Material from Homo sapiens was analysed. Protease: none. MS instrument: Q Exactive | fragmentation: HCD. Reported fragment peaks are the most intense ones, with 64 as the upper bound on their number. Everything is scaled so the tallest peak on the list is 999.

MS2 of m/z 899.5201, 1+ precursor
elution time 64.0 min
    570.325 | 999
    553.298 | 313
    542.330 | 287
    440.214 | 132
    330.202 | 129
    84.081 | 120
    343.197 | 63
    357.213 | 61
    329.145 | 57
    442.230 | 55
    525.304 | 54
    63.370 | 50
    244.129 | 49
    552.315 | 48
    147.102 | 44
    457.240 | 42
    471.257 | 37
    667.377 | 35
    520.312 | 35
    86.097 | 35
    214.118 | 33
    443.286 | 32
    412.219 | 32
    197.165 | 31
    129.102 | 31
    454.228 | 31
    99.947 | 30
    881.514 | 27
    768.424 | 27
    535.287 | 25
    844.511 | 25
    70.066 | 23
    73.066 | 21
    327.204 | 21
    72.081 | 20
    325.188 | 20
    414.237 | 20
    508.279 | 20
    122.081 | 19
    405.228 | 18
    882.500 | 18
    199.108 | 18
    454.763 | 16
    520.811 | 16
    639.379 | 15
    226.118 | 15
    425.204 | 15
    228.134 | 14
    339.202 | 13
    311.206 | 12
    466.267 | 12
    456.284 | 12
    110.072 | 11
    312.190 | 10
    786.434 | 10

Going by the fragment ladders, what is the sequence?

The precursor at m/z 899.5201, charge 1+, has a neutral mass of 898.513 Da.

Beginning at a proton (1.007), read the b ions from the N-terminus:
b2 244.129: +243.122 = a mass that would fit D + K, or R + S
b3 343.197: +99.068 = V
b4 457.240: +114.043 = N
b5 570.325: +113.085 = L/I
b6 667.377: +97.052 = P
b7 768.424: +101.047 = T
Difference between MH+ less water and the last b ion: 113.09 = L/I

Together the steps give [gap 243.122]VNLPTL, with each open stretch written as its mass. I and L are not distinguished.

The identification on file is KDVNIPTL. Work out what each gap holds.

243.122 = KD (calculated 243.122)
Peptide mass: 898.512 Da (calculated).

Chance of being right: 0.99
Fragment matches: y3 (330.202), y4 (443.286), b2 (244.129), b3 (343.197), b4 (457.240), b5 (570.325), b6 (667.377), b7 (768.424), y3-H2O (312.190), b4-NH3 (440.214), b5-H2O (552.315), b5-NH3 (553.298), a5 (542.330), a6 (639.379), p-H2O (881.514), p-NH3 (882.500), int. PT (199.108), int. VN (214.118), int. NI (228.134), int. NIP (325.188), int. VNI (327.204), int. DVN (329.145), int. DVNI (442.230), Imm-P (70.066), Imm-V (72.081), Imm-K-NH3 (84.081), Imm-L/I (86.097)